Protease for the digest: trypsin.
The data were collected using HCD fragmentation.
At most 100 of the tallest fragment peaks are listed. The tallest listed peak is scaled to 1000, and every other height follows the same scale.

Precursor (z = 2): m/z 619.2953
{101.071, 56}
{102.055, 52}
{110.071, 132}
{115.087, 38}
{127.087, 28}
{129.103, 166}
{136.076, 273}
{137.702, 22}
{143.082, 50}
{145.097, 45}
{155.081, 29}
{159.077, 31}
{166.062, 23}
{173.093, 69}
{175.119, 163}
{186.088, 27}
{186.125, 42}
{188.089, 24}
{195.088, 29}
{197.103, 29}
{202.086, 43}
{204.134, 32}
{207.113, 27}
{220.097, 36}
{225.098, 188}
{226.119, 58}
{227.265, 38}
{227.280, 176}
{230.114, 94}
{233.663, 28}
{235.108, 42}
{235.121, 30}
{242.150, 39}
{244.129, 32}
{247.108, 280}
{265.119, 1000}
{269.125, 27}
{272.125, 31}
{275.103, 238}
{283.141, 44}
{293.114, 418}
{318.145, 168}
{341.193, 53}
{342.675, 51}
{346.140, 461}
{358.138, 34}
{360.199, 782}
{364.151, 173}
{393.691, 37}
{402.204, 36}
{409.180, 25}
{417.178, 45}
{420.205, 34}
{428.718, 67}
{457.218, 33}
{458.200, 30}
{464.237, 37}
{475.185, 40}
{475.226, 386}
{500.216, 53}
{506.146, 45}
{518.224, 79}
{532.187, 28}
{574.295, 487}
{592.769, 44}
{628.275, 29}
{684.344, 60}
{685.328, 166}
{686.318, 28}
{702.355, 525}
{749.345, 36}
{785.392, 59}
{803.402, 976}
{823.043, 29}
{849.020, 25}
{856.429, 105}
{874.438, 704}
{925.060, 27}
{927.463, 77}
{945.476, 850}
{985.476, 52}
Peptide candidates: {"EYAATQVDGQR": "99%"}
PTMs: none; Elemental formula: C51H80N16O20; Error: +2.1 ppm; Order not fixed by the main ion series: E1-Y2, G9-Q10
Peaks accounted for: 101.071 imm Q, 102.055 a1, 115.087 int. AA-CO, 136.076 imm Y, 143.082 int. AA, 145.097 int. AT-CO, 155.081 int. AT-H2O, 173.093 int. AT, 175.119 y1, 186.088 int. GQ, 207.113 int. YA-CO, 226.119 int. AAT-H2O, 230.114 int. TQ, 235.108 int. YA, 244.129 int. AAT, 265.119 a2, 272.125 int. VDG, 275.103 b2-H2O, 293.114 b2, 342.675 y6-H2O²⁺, 346.140 b3-H2O, 360.199 y3, 364.151 b3, 393.691 y7-NH3²⁺, 402.204 y7²⁺, 417.178 b4-H2O, 428.718 y8-H2O²⁺, 457.218 y4-H2O, 458.200 y4-NH3, 464.237 y9-H2O²⁺, 475.226 y4, 518.224 b5-H2O, 574.295 y5, 684.344 y6-H2O, 685.328 y6-NH3, 702.355 y6, 785.392 y7-H2O, 803.402 y7, 856.429 y8-H2O, 874.438 y8, 927.463 y9-H2O, 945.476 y9